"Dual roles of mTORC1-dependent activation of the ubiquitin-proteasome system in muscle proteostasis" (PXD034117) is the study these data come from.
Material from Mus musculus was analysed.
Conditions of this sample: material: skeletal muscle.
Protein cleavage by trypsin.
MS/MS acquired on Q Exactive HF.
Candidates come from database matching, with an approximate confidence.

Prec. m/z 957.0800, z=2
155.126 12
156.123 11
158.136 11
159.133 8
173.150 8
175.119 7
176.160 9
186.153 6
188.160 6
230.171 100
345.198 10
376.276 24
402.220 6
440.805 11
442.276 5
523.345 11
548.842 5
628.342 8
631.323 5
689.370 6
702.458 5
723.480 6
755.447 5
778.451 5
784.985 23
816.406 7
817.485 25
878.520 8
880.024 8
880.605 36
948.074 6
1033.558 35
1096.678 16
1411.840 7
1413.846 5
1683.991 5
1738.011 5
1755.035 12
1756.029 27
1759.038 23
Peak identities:
376.276  y_1 +K[TMT6plex]
523.345  y_2 +F
880.605  y_3 +K[TMT6plex]
1096.678  y_5 +TD
548.842  y_5 2+
784.985  y_7 2+ +K[TMT6plex]D
345.198  b_1 +[TMT6plex]-D
702.458  b_2 +K[TMT6plex]
817.485  b_3 +D
1033.558  b_5 +TD
948.074  parent-H2O 2+
689.370  K[TMT6plex]DTD internal
230.171  intact tag
Possible identities:
- [TMT6plex]-DK[TMT6plex]DTDK[TMT6plex]FK[TMT6plex] 99%
PTMs: a TMT 6/10/11-plex tag on the N-terminus, a TMT 6/10/11-plex tag on K2, a TMT 6/10/11-plex tag on K6 and a TMT 6/10/11-plex tag on K8
Elemental formula: C75[13C]16H149N15[15N]4O24
Precursor mass error: +0.7 ppm
Explained intensity: 56%
Bond coverage: 6 of 7
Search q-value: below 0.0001
Measured neutral mass: 1912.145 Da